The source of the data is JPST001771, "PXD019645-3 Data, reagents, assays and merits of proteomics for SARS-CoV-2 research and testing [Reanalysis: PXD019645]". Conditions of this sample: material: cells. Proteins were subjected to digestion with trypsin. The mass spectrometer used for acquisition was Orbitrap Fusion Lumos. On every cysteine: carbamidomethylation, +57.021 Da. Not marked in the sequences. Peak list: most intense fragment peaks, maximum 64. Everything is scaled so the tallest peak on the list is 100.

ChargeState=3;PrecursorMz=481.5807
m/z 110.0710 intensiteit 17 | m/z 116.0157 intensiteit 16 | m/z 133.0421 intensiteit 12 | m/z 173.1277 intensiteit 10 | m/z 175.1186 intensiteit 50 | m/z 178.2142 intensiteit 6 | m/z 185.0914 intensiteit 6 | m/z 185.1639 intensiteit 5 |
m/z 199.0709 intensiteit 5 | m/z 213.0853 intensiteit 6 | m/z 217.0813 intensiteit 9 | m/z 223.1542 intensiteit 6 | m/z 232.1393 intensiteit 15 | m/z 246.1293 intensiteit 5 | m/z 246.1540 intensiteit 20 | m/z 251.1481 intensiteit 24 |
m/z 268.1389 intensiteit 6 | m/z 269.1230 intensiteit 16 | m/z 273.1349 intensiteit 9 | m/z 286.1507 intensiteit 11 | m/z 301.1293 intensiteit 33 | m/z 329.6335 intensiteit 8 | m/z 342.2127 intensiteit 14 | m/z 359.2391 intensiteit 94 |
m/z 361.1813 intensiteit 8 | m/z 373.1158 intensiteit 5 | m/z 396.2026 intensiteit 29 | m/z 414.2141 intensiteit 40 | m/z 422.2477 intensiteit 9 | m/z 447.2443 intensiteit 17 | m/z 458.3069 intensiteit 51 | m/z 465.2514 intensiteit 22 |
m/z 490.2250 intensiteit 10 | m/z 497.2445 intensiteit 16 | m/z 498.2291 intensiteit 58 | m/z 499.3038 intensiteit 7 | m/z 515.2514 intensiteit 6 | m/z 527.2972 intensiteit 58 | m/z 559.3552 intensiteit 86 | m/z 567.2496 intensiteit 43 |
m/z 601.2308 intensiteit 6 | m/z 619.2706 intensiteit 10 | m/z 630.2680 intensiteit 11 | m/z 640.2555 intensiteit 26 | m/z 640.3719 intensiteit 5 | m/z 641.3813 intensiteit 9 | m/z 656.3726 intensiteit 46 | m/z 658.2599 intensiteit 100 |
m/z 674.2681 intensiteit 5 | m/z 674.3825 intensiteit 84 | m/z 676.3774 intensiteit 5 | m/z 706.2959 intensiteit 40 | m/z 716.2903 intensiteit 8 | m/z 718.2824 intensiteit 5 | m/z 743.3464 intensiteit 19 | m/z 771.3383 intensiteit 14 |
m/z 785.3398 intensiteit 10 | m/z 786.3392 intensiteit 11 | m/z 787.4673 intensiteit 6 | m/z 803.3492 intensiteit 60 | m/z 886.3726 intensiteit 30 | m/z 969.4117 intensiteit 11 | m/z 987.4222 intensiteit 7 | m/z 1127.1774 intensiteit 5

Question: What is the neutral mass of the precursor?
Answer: (m/z − 1.00728) × 3 = 1441.720 Da.

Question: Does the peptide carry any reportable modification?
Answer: None to report.

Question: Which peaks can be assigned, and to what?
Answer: 110.0710 -> Imm-H; 175.1186 -> y1; 232.1393 -> y2; 273.1349 -> a2; 301.1293 -> b2; 361.1813 -> y3; 396.2026 -> b3-H2O; 414.2141 -> b3; 490.2250 -> y4; 499.3038 -> a4; 527.2972 -> b4; 619.2706 -> y5; 640.3719 -> b5; 706.2959 -> y6; 785.3398 -> y7-H2O; 803.3492 -> y7

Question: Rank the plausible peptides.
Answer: HYLILPSEEEGR (confident)

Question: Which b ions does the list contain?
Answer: b2, b3, b4 and b5.